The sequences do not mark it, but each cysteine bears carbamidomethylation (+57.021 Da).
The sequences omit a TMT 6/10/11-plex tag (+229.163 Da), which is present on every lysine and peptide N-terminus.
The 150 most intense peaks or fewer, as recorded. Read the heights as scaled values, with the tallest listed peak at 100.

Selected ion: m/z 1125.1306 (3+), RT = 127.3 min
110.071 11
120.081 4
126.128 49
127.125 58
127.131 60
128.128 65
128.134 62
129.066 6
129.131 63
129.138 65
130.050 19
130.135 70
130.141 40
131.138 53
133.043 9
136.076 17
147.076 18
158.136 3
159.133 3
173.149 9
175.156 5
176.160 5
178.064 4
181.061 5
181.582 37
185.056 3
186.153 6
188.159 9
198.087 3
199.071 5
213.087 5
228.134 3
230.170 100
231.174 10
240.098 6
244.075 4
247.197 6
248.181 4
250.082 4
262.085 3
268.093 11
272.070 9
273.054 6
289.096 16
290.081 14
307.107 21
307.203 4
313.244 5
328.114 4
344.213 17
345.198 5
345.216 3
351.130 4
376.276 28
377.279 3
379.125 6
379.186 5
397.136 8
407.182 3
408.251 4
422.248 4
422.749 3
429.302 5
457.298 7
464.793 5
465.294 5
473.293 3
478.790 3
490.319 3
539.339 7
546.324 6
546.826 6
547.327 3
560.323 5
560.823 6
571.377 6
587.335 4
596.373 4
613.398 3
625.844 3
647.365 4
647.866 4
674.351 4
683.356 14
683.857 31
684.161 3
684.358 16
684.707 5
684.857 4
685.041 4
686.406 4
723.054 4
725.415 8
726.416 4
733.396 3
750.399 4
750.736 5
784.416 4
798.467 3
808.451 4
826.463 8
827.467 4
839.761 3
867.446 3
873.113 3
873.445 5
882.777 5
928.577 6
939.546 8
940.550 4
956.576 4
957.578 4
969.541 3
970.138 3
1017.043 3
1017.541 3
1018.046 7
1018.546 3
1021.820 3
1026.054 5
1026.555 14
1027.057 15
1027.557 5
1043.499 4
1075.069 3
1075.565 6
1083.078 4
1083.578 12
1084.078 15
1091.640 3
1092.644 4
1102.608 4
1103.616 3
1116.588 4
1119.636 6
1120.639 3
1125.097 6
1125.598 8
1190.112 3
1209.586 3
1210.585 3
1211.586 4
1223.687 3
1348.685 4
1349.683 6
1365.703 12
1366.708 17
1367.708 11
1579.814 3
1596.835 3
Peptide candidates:
  NIRETLYMDVNKDNT(ph)ES(ph)S(ph)EECQ 90%
Mods: phosphorylation on T15, phosphorylation on S17 and phosphorylation on S18 | Chemical formula: C123[13C]8H214N33[15N]2O58P3S2 | Explained intensity: 65% | Protein: Casein kinase II subunit beta (PF3D7_1342400, Q8IDR5) | Residues: 364-385 | Taxon: Plasmodium falciparum | Neutral mass: 3372.370 Da | Order not shown by the fragments: E4-T5, V10-D13, T15-E20
Fragment ions: y1+ 147.08, y2+ 307.11, b1+ 344.21, b2+ 457.30, b3+ 613.40, b3++ 307.20, b5++ 422.25, b6+ 956.58, b6++ 478.79, b7+ 1119.64, b7++ 560.32, b8++ 625.84, b9+ 1365.70, b9++ 683.36, b13++ 1026.05, b14++ 1083.08, y1-H2O+ 129.07, y2-H2O+ 289.10, y2-NH3+ 290.08, b3-NH3+ 596.37, b4-NH3+ 725.42, b5-NH3+ 826.46, b6-NH3+ 939.55, b7-NH3+ 1102.61, b9-NH3+ 1348.69, b9-H2O++ 674.35, b13-H2O++ 1017.04, a2+ 429.30, a6+ 928.58, a7+ 1091.64, int(VNK) 571.38, int(NKD) 587.34, int(DVNK) 686.41, imm. C(cam) 133.04, imm. Y 136.08, intact tag 230.17, tag reporter 126.13, tag reporter 127.13, tag reporter 127.13, tag reporter 128.13, tag reporter 128.13, tag reporter 129.13, tag reporter 129.14, tag reporter 130.14, tag reporter 130.14, tag reporter 131.14, intact tag isotope 231.17, b1+ isotope 345.22, b5++ isotope 422.75, b7++ isotope 560.82, b4-NH3+ isotope 726.42, b5-NH3+ isotope 827.47, b6-NH3+ isotope 940.55, b6+ isotope 957.58, b13-H2O++ isotope 1017.54, a7+ isotope 1092.64, b7-NH3+ isotope 1103.62, b7+ isotope 1120.64, b9-NH3+ isotope 1349.68, b9+ isotope 1366.71, b9+ 2nd isotope 1367.71

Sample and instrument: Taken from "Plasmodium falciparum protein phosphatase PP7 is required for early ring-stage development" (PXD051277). The biological source of the sample is Plasmodium falciparum 3D7. Sample details: strain: 3D7 DiCre PP7-HA:loxP; material: schizonts (saponin-lysed parasite pellet); medium: RPMI 1640 with Albumax II in human erythrocytes; extract: SMOAC phosphopeptide enrichment, basic reversed-phase fractionation; tmt channels: vehicle (DMSO) vs rapamycin-induced PP7 disruption, 5 each; fraction: fraction 4. Proteins were subjected to digestion with trypsin. MS2 spectra: HCD, acquired on Orbitrap Eclipse.